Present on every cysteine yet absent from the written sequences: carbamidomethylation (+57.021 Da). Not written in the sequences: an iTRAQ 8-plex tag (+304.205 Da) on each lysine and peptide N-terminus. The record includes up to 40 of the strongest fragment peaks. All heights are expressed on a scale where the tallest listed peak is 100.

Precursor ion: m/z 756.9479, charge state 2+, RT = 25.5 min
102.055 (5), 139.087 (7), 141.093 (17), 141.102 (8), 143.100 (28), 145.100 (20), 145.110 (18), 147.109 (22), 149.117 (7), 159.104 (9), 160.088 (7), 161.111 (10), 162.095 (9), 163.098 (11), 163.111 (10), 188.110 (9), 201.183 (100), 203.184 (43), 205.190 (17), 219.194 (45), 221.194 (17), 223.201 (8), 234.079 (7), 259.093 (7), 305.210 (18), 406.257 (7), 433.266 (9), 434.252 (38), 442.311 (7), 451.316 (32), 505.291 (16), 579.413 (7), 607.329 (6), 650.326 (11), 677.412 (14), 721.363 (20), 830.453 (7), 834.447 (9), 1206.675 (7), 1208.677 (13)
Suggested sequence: TSNLENVK (0.60)
Observed mass: 1511.881 Da
Peak annotations:
102.055,imm E
406.257,b1
451.316,y1
607.329,b3

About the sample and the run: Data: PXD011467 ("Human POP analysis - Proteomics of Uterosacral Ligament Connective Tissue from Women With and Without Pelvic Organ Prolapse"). Sampled organism(s): Homo sapiens. Sample conditions: material: uterosacral ligament connective tissue. Protease: trypsin. Data were collected on Q Exactive.